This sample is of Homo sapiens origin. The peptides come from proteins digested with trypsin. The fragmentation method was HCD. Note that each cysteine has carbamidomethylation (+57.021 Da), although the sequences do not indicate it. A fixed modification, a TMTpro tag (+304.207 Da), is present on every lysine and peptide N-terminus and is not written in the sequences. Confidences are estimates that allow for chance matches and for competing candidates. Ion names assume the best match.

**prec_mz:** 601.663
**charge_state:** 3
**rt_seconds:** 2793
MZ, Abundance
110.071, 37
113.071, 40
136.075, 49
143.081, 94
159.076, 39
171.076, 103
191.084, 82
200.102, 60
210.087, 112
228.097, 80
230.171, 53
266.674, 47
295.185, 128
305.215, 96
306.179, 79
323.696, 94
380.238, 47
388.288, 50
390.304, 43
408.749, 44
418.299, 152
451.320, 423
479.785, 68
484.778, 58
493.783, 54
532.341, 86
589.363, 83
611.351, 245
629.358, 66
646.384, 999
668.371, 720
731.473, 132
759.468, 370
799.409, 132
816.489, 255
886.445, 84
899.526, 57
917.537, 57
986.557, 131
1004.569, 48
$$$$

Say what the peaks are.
[(451.320, "y1 +K"), (611.351, "y2 +C"), (306.179, "y2++"), (668.371, "y3 +G"), (799.409, "y4 +M"), (886.445, "y5 +S"), (418.299, "b1 +L"), (532.341, "b2 +N"), (589.363, "b3 +G"), (646.384, "b4 +G"), (759.468, "b5 +L"), (816.489, "b6 +G"), (917.537, "b7 +T"), (1004.569, "b8 +S"), (629.358, "b4-NH3"), (899.526, "b7-H2O"), (986.557, "b8-H2O"), (390.304, "a1"), (731.473, "a5"), (159.076, "int(GT)"), (305.215, "intact tag")]

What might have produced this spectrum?
- LNGGLGTSMGCK (confident)

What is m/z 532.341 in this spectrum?
The ion b2 accounts for m/z 532.341: the first 2 residues (LN), charge 1+.

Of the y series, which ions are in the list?
y1, y2, y3, y4 and y5.

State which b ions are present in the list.
b1, b2, b3, b4, b5, b6, b7 and b8.

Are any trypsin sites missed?
Zero missed sites.